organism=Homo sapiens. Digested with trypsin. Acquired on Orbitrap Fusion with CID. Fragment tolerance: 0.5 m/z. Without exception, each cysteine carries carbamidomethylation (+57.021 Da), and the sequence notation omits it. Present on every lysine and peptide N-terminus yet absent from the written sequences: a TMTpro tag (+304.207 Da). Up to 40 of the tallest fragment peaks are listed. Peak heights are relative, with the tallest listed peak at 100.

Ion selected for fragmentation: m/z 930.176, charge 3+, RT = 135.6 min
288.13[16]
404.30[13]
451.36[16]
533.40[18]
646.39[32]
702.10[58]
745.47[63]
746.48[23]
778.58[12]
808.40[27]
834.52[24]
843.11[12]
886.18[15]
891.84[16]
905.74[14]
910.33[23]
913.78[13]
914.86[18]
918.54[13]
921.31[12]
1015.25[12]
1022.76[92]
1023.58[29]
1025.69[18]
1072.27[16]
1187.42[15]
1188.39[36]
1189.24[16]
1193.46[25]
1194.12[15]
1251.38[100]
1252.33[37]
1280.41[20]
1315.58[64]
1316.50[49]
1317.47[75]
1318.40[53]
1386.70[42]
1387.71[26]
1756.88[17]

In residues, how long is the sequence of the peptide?
Residue count: 19.

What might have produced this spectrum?
VELVPAGKPFYCLSSEDLR
Conf.: 99%

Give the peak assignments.
| m/z | ion |
|---|---|
| 288.13 | y2 |
| 404.30 | b1 |
| 533.40 | b2 |
| 646.39 | b3 |
| 702.10 | b8^2+ |
| 745.47 | b4 |
| 746.48 | b4 iso1 |
| 905.74 | b11^2+ |
| 910.33 | y12^2+ |
| 913.78 | b6 |
| 1022.76 | y15^2+ |
| 1072.27 | y16^2+ |
| 1194.12 | b16^2+ |
| 1251.38 | b17^2+ |
| 1386.70 | y11 |
| 1387.71 | y11 iso1 |

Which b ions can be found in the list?
b1, b2, b3, b4, b6, b8, b11, b16 and b17.

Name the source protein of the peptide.
Activin receptor type-1B (ACVR1B, P36896), residues 73 to 91.

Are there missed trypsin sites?
Zero missed sites.

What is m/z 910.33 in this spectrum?
The peak at m/z 910.33 is assigned to y12^2+, which represents the last 12 residues (KPFYCLSSEDLR), charge 2+.